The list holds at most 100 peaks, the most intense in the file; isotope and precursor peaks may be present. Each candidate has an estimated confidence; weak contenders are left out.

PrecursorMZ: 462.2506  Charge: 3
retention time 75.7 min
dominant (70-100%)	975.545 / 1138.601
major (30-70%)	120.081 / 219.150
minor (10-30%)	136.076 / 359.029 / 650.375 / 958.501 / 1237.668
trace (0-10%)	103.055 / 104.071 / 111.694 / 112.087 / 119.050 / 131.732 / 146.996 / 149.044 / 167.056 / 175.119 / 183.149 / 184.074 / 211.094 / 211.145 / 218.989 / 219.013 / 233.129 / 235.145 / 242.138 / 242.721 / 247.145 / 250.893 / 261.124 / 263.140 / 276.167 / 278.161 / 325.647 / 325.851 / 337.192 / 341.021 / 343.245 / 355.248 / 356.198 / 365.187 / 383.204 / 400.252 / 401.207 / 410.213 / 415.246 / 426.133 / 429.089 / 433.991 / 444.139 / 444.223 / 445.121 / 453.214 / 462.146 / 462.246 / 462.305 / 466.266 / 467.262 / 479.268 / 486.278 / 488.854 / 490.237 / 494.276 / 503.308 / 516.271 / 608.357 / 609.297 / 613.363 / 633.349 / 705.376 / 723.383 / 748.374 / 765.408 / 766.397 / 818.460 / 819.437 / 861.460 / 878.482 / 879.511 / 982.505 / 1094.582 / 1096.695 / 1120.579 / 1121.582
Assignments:
175.119 y1
276.167 y2
503.308 y4
650.375 y5
765.408 y6
383.204 y6(2+)
878.482 y7
975.545 y8
325.851 y8(3+)
1138.601 y9
1237.668 y10
247.145 b2
410.213 b3
415.246 y3-NH3
486.278 y4-NH3
633.349 y5-NH3
748.374 y6-NH3
861.460 y7-NH3
479.268 y8-H2O(2+)
219.150 a2
183.149 internal PL-CO
211.145 internal PL
233.129 internal YP-CO
235.145 internal VY-CO
261.124 internal YP
263.140 internal VY
112.087 immonium R-NH3
120.081 immonium F
136.076 immonium Y
Rank 1: FVYPLDFARTR
Confidence: secure
PTMs: none
Calculated monoisotopic mass: 1383.7299 Da
Bonds covered: 9 of 10
Neutral mass: 1383.730 Da
Order not shown by the fragments: A8-R9

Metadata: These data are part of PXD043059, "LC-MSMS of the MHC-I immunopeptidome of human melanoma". Material from Homo sapiens was analysed. Sample details: extract: MHC class I immunoprecipitated peptides. The workflow contained no protease digestion step. Spectra were acquired on orbitrap.